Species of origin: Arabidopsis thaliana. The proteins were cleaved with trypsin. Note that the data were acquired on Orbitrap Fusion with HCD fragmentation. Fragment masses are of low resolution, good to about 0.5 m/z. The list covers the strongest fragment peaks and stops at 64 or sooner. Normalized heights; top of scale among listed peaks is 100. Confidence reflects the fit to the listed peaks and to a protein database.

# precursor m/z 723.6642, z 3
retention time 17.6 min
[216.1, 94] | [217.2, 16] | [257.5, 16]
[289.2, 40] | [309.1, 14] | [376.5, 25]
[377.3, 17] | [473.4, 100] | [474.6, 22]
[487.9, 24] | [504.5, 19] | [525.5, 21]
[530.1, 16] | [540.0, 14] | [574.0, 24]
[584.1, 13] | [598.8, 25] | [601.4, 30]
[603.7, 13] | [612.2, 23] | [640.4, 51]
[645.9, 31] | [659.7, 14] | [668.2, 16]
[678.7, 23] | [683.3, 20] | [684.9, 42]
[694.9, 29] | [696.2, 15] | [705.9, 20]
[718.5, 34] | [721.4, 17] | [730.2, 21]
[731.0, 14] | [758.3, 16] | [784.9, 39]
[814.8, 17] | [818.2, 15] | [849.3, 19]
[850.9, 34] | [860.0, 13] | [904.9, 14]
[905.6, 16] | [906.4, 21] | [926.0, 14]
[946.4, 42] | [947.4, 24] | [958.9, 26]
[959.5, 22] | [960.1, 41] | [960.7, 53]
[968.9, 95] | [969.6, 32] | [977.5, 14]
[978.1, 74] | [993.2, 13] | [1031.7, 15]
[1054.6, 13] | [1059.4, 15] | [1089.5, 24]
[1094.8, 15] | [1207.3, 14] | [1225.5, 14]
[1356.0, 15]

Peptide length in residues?
Its length is 19 residues.

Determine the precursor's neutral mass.
It comes to 2167.971 Da, via (m/z − 1.00728) × 3.

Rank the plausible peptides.
SQQQQQHQTESEEQPSAAK (99%)

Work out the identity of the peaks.
216.1	b2
289.2	y3
473.4	y5
601.4	y6
612.2	b10 2+
694.9	y18 3+
721.4	y13 2+
784.9	b13 2+
849.3	b14 2+ or y15 2+
946.4	y9
947.4	y9 M+1
977.5	y17 2+

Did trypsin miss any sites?
Zero missed sites.

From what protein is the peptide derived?
Growth-regulating factor 3 (GRF3, Q9SJR5), residues 10 to 28 (other genes whose proteins hold it: 2).

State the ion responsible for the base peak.
The peak at m/z 473.4 is y5: the last 5 residues (PSAAK), charge 1+.

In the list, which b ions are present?
b2, b10 and b13.